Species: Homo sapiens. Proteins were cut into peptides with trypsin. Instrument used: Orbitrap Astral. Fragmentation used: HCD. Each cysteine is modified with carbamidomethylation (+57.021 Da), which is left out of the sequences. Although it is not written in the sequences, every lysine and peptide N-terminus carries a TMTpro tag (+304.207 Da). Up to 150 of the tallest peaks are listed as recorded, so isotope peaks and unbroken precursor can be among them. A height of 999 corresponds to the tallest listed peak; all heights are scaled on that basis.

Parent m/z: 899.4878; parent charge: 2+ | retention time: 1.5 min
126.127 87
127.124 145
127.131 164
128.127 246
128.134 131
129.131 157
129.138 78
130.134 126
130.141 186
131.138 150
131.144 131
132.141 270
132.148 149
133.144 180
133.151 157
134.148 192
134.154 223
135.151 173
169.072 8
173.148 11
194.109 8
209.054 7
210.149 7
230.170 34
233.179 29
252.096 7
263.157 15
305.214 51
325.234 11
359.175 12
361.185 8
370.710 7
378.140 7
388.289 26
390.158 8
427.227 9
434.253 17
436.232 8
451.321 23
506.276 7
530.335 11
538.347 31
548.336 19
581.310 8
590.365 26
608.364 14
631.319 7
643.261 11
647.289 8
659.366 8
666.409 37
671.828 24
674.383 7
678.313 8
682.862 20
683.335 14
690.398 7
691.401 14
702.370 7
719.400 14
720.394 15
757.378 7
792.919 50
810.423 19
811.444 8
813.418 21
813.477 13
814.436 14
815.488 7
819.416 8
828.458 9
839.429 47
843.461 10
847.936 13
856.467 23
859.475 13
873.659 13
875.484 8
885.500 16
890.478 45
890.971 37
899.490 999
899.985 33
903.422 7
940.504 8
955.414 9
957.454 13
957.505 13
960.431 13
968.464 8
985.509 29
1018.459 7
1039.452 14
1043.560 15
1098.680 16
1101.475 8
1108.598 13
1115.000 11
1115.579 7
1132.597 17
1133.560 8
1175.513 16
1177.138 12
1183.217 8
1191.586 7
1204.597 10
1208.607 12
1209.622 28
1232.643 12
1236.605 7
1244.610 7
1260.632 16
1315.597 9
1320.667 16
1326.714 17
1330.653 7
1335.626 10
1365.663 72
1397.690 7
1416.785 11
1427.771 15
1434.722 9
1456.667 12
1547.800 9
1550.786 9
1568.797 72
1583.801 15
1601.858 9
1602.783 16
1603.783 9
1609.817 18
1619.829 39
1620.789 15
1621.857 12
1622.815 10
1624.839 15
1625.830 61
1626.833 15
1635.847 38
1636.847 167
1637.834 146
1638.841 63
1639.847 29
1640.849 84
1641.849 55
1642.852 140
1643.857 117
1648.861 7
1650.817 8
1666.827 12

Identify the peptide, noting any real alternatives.
EREHEFQSK
Probability: 0.99

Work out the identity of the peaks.
126.127	reporter
127.124	reporter
127.131	reporter
128.127	reporter
128.134	reporter
129.131	reporter
129.138	reporter
130.134	reporter
130.141	reporter
131.138	reporter
131.144	reporter
132.141	reporter
132.148	reporter
133.144	reporter
133.151	reporter
134.148	reporter
134.154	reporter
135.151	reporter
305.214	cleaved tag
434.253	b1
451.321	y1
538.347	y2
590.365	b2
666.409	y3
682.862	y8 2+
691.401	a3
702.370	b3-NH3
719.400	b3
813.477	y4
828.458	a4
839.429	b4-NH3
856.467	b4
890.478	precursor-H2O 2+
899.490	precursor 2+
899.985	precursor 2+ 13C
957.505	a5
968.464	b5-NH3
985.509	b5
1191.586	y7-NH3
1208.607	y7
1260.632	b7
1330.653	b8-NH3